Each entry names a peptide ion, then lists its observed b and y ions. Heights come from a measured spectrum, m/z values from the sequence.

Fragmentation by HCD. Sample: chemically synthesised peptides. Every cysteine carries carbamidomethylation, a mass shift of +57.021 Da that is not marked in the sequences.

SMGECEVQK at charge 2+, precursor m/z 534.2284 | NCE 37
(147.113, 170) <y1>
(219.080, 270) <b2>
(275.171, 330) <y2>
(276.101, 100) <b3>
(332.160, 20) <y5++>
(374.240, 260) <y3>
(503.282, 120) <y4>
(663.313, 350) <y5>
(792.356, 90) <y6>
(849.377, 999) <y7>
(980.418, 20) <y8>

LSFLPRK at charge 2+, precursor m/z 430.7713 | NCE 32
(147.113, 80) <y1>
(201.123, 220) <b2>
(257.179, 30) <y4++>
(330.713, 80) <y5++>
(348.192, 60) <b3>
(374.229, 270) <y6++>
(400.267, 729) <y3>
(513.351, 490) <y4>
(660.419, 769) <y5>
(747.451, 999) <y6>

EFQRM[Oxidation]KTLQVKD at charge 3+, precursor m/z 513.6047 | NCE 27
(134.045, 389) <y1>
(262.140, 611) <y2>
(277.118, 111) <b2>
(352.203, 55) <y6++>
(361.208, 166) <y3>
(418.708, 111) <b6++>
(489.267, 222) <y4>
(525.774, 111) <b8++>
(561.278, 55) <b4>
(567.819, 111) <y9++>
(589.803, 389) <b9++>
(602.351, 278) <y5>
(631.848, 500) <y10++>
(639.337, 999) <b10++>
(703.398, 555) <y6>
(705.382, 111) <y11++>
(708.313, 55) <b5>
(836.408, 111) <b6>